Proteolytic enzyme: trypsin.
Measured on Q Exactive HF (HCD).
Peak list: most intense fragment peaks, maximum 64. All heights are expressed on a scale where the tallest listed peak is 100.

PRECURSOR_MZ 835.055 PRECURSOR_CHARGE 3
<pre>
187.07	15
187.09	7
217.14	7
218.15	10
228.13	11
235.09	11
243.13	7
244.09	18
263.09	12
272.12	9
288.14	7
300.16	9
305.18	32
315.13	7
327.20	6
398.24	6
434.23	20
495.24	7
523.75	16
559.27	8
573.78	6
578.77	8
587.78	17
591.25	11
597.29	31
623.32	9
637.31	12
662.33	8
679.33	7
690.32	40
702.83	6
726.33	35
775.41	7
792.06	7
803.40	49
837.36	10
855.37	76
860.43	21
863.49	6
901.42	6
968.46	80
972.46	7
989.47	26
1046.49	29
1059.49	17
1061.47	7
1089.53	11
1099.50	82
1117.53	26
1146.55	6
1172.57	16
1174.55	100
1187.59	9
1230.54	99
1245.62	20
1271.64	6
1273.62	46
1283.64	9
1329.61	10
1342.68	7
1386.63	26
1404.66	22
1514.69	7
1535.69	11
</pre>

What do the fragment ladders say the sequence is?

The precursor appears at m/z 835.055 with charge 3+; its neutral mass is 2502.143 Da.

y series, C-terminal residue first, counted from water plus a proton (19.018):
y2 218.15: +199.13 = a gap, perhaps A + K
y3 305.18: +87.03 = S
y4 434.23: +129.05 = E
y5 597.29: +163.06 = Y
y6 726.33: +129.04 = E
y7 855.37: +129.04 = E
y8 968.46: +113.09 = L/I
y9 1099.50: +131.04 = M
y10 1230.54: +131.04 = M
y11 1329.61: +99.07 = V
y12 1386.63: +57.02 = G
y(n) 1514.69: +128.06 = a gap, perhaps Q, or A + G
What remains between the final y ion and the whole peptide (MH+)? 988.46 = unidentified residues

b fragments, read from the N-terminus, starting with one proton (1.007):
b(n) 591.25: +590.24 = unidentified residues
b(n) 690.32: +99.07 = V
b(n) 803.40: +113.08 = L/I
b(n) 860.43: +57.03 = G
b(n) 989.47: +129.04 = E
b(n) 1046.49: +57.02 = G
b(n) 1117.53: +71.04 = A
b(n) 1174.55: +57.02 = G
b(n) 1273.62: +99.07 = V
b(n) 1404.66: +131.04 = M
b(n) 1535.69: +131.03 = M

So far the sequence reads <590.24>VLGEGAGVMMLEEYES<199.13>, with masses in place of the unread parts. Leu and Ile weigh the same, so both are written L.

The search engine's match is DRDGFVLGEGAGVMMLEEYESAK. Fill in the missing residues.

Gap 590.24 -> DRDGF (590.245)
Gap 199.13 -> AK (199.132)
The whole peptide comes to 2502.141 Da, against 2502.143 measured.

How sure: 0.99
Interpreted peaks:
  187.07 int. GE
  218.15 y2
  228.13 int. AGV
  235.09 int. MM-CO
  243.13 int. LE
  244.09 int. GEG
  263.09 int. MM
  288.14 int. GVM
  300.16 int. LGE
  305.18 y3
  315.13 int. GEGA
  434.23 y4
  495.24 b9(2+)
  523.75 b10(2+)
  559.27 b11(2+)
  578.77 b12-H2O(2+)
  587.78 b12(2+)
  591.25 b5
  597.29 y5
  637.31 b13(2+)
  662.33 a6
  690.32 b6
  702.83 b14(2+)
  726.33 y6
  775.41 a7
  803.40 b7
  837.36 y7-H2O
  855.37 y7
  860.43 b8
  968.46 y8
  989.47 b9
  1046.49 b10
  1089.53 a11
  1099.50 y9
  1117.53 b11
  1146.55 a12
  1174.55 b12
  1230.54 y10
  1245.62 a13
  1273.62 b13
  1329.61 y11
  1386.63 y12
  1404.66 b14
  1514.69 y14
  1535.69 b15